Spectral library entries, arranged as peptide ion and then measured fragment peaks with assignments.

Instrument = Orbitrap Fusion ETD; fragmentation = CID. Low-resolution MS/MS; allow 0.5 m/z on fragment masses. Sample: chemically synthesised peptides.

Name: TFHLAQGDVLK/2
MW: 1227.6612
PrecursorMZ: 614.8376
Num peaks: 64
221.02 2 a2
228.06 2
235.07 10
236.11 2
251.12 5
260.15 2 y2
324.11 2
348.10 4
359.18 5 y3
368.06 4 b3-H2O
375.17 4
386.15 20 b3
387.13 2 b3 M+1
426.17 3
471.27 4 a4
481.53 2
485.29 3
488.24 2
490.85 100 y9^2
499.20 13 b4
500.34 3 b4 M+1
511.86 2
531.23 9 y5
532.30 2 y5 M+1
564.31 5 y10^2
570.25 8 b5
571.26 2 b5 M+1
575.37 5
582.50 4
583.74 2
586.58 7
587.25 3
588.33 8
592.80 4
596.33 3
597.26 3
605.58 14 p-H2O^2
606.28 8
642.26 3 y6-NH3
659.27 9 y6
660.24 2 y6 M+1
698.26 5 b6
730.31 39 y7
731.31 7 y7 M+1
740.18 7
741.18 3
744.24 2
834.37 2
843.41 29 y8
844.39 7 y8 M+1
853.21 3 b8-NH3
854.23 2 b8-NH3 M+1
870.32 5 b8
880.39 13
881.37 9
969.40 6 b9
980.45 10 y9
981.45 3 y9 M+1
993.42 3
994.43 2
1000.30 2
1001.35 2
1082.41 6 b10
1083.43 2 b10 M+1
Est. probability: 0.99

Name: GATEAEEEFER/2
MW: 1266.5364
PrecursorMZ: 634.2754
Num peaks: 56
212.02 2 b3-H2O
213.10 2
230.05 3 b3
231.08 2
304.09 9 y2
323.14 2
341.05 9 b4-H2O
359.09 4 b4
394.11 4
412.16 12 b5-H2O
430.13 8 b5
431.14 1 b5 M+1
451.15 20 y3
452.04 3 y3 M+1
519.63 1
523.17 1
541.17 10 b6-H2O
542.22 2 b6-H2O M+1
552.14 3
559.15 13 b6
560.19 2 b6 M+1
561.17 10 y9-H2O^2
561.81 4
570.26 34 y9^2
580.18 18 y4
581.11 3 y4 M+1
603.37 2
606.11 2
607.46 1
616.26 17
625.18 100 p-H2O^2
625.80 32
670.12 5 b7-H2O
688.17 9 b7
689.27 2 b7 M+1
691.32 2
709.23 28 y5
710.23 5 y5 M+1
799.29 5 b8-H2O
817.26 12 b8
818.21 3 b8 M+1
820.30 3 y6-H2O
838.27 38 y6
839.34 9 y6 M+1
891.29 2 y7-H2O
909.27 35 y7
910.25 7 y7 M+1
946.24 3 b9-H2O
964.28 9 b9
965.31 2 b9 M+1
1038.34 10 y8
1039.36 3 y8 M+1
1075.25 2 b10-H2O
1093.32 11 b10
1094.31 2 b10 M+1
1139.41 1
Est. probability: 0.99

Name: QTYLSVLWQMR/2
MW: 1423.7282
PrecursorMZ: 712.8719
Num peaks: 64
243.13 1
306.02 3 y2
358.09 2
393.12 2 b3
434.13 11 y3
435.20 1 y3 M+1
461.19 2
489.13 6 b4-NH3
506.19 3 b4
539.77 1
558.22 3
568.31 2
575.30 2
576.33 4 b5-NH3
577.49 13
578.24 7
581.18 2
598.27 2
599.18 2
617.73 2
620.20 24 y4
621.22 5 y4 M+1
648.51 1
656.34 4
657.31 9
658.31 2
663.18 1
669.51 2
670.54 1
674.31 4 b6-H2O
675.28 5 b6-NH3
676.23 1 b6-NH3 M+1
680.48 3
684.49 12
685.39 3
690.03 2
690.86 3
692.27 3 b6
694.44 9
695.21 7
696.05 3
697.25 2
703.89 100 p-H2O^2
705.28 1
733.32 22 y5
734.35 4 y5 M+1
787.31 4 b7-H2O
788.30 8 b7-NH3
789.29 1 b7-NH3 M+1
805.32 4 b7
832.36 8 y6
833.33 2 y6 M+1
919.39 16 y7
920.43 4 y7 M+1
973.42 3 b8-H2O
974.41 4 b8-NH3
991.47 3 b8
1032.46 6 y8
1119.47 1 b9
1181.42 1
1195.54 5 y9
1196.53 2 y9 M+1
1233.55 2
1250.54 2 b10
Est. probability: 0.99